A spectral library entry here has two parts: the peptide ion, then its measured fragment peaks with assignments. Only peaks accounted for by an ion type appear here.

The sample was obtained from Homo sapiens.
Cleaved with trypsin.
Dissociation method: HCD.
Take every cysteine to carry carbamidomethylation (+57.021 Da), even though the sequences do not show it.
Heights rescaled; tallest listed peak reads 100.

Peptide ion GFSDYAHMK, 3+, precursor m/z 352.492
(104.053 : 2) (imm M);
(110.072 : 16) (imm H);
(120.081 : 100) (imm F);
(129.103 : 7) (y1-H2O);
(130.086 : 6) (y1-NH3);
(136.076 : 22) (imm Y);
(147.113 : 8) (y1);
(175.072 : 11) (int(SD-CO));
(177.102 : 53) (a2);
(203.067 : 7) (int(SD));
(205.096 : 12) (b2);
(209.104 : 6) (int(AH));
(269.107 : 3) (int(HM));
(278.154 : 9) (y2);
(325.161 : 5) (y5++);
(340.144 : 4) (int(AHM));
(372.166 : 9) (int(YAH));
(415.213 : 11) (y3);
(426.189 : 4) (y7++);
(486.250 : 14) (y4);
(503.210 : 2) (int(YAHM));
(649.318 : 14) (y5);
(764.336 : 5) (y6)
Reliability: 99%

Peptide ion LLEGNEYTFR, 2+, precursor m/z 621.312
(102.056 : 3) (imm E);
(120.081 : 2) (imm F);
(136.076 : 2) (imm Y);
(158.092 : 1) (y1-NH3);
(169.061 : 1) (int(EG-H2O));
(175.119 : 10) (y1);
(187.071 : 1) (int(EG));
(199.181 : 83) (a2);
(215.139 : 7) (int(LE-CO));
(227.175 : 30) (b2);
(243.134 : 6) (int(LE));
(244.093 : 2) (int(NE));
(283.104 : 4) (int(EGN-H2O));
(300.156 : 2) (int(LEG));
(301.114 : 2) (int(EGN));
(305.161 : 1) (y2-NH3);
(322.188 : 8) (y2);
(356.218 : 2) (b3);
(406.208 : 1) (y3-NH3);
(423.236 : 13) (y3);
(430.155 : 1) (int(EGNE));
(510.258 : 1) (b5-NH3);
(555.766 : 1) (y9-H2O++);
(564.776 : 2) (y9++);
(569.272 : 1) (y4-NH3);
(586.299 : 19) (y4);
(697.331 : 2) (y5-H2O);
(715.344 : 10) (y5);
(829.386 : 10) (y6);
(869.381 : 2) (y7-NH3);
(886.406 : 57) (y7);
(997.439 : 11) (y8-H2O);
(1015.449 : 100) (y8);
(1128.531 : 13) (y9)
Reliability: 99%

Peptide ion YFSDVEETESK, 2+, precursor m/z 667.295
(102.056 : 2) (imm E);
(120.081 : 36) (imm F);
(129.103 : 10) (y1-H2O);
(130.087 : 4) (y1-NH3);
(136.076 : 90) (imm Y);
(147.113 : 9) (y1);
(203.103 : 2) (int(ET-CO));
(207.113 : 3) (int(FS-CO));
(216.134 : 2) (y2-H2O);
(231.097 : 2) (int(ET));
(234.145 : 11) (y2);
(235.108 : 4) (int(FS));
(283.144 : 100) (a2);
(302.134 : 3) (int(SDV));
(311.139 : 23) (b2);
(345.177 : 3) (y3-H2O);
(350.133 : 2) (int(FSD));
(363.189 : 4) (y3);
(398.170 : 3) (b3);
(431.181 : 2) (int(SDVE));
(464.236 : 12) (y4);
(513.203 : 2) (b4);
(575.268 : 2) (y5-H2O);
(576.758 : 2) (y10-H2O++);
(593.280 : 9) (y5);
(658.291 : 8) (p-H2O++);
(704.309 : 3) (y6-H2O);
(722.319 : 21) (y6);
(821.388 : 14) (y7);
(936.416 : 17) (y8);
(1005.443 : 6) (y9-H2O);
(1023.448 : 88) (y9);
(1152.507 : 3) (y10-H2O);
(1170.519 : 14) (y10)
Reliability: 99%